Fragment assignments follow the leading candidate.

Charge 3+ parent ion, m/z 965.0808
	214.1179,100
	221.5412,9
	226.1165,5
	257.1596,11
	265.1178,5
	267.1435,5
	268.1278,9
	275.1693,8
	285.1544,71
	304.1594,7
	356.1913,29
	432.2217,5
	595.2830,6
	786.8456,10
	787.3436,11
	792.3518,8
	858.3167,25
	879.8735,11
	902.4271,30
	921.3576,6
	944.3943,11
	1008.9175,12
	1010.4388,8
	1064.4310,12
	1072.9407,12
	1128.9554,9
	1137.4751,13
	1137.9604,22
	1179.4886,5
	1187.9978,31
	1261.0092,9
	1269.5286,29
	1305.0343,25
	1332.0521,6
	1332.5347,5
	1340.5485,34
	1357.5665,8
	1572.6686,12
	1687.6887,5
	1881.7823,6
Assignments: [(1187.9978, "b(22)(2+)"), (1572.6686, "y(15)"), (787.3436, "y(15)(2+) 13C"), (786.8456, "y(15)(2+)"), (1687.6887, "y(16)"), (1179.4886, "b(22)-17(2+)")]
Interpretation: GNEPVYTSTQEDCINSCCSTKNISGDK (possible)

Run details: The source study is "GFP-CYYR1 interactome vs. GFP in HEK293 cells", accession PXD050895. The biological material was derived from Homo sapiens. The study asks which proteins interact with the previously uncharacterised protein CYYR1. HEK293 cells were transfected with GFP-CYYR1 or GFP alone, and lysates were purified on GFP-Trap resin and compared by label-free quantitative proteomics, with five biological replicates per condition. Peptides were generated by digestion with trypsin. Instrument: Q Exactive HF-X (fragmentation by HCD).